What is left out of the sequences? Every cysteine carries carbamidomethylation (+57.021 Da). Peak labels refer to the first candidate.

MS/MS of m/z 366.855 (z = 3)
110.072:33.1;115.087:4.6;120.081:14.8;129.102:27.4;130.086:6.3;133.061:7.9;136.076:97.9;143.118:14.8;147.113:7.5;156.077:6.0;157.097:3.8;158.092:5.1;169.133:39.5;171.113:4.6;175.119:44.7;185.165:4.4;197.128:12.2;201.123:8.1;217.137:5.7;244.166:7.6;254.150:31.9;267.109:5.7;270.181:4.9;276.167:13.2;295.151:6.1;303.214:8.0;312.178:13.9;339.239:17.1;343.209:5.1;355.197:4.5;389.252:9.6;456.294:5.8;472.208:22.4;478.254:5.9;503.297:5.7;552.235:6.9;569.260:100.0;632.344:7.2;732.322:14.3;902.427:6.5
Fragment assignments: 175.119 [y1+ +R], 312.178 [y2+ +H], 472.208 [y3+ +C], 569.260 [y4+ +P], 732.322 [y5+ +Y], 902.427 [y7+ +GL], 197.128 [b2+ +PV], 254.150 [b3+ +G], 158.092 [y1-NH3+], 295.151 [y2-NH3+], 552.235 [y4-NH3+], 169.133 [a2+], 129.102 [internal-VG-CO], 143.118 [internal-GL-CO], 157.097 [internal-VG], 171.113 [internal-GL], 270.181 [internal-VGL], 110.072 [Imm-H], 136.076 [Imm-Y]
Best hit: PVGLYPCHR
Posterior probability: 0.99
PTMs: only the fixed ones | Chemical formula: C49H75N15O12S | Calculated mass: 1097.5440 Da | Bonds covered: 7 of 8 | Precursor neutral mass: 1097.543 Da

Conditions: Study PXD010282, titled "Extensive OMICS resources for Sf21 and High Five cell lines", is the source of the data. The study's record names Spodoptera frugiperda and Trichoplusia ni. Sample details: strain: Sf21; material: cells; extract: tryptic peptides, high pH reversed-phase prefractionated; method: MaxQuant Andromeda peak list, HCD FTMS. Proteins were digested with trypsin. Note that fragments of known charge are reported as if singly charged.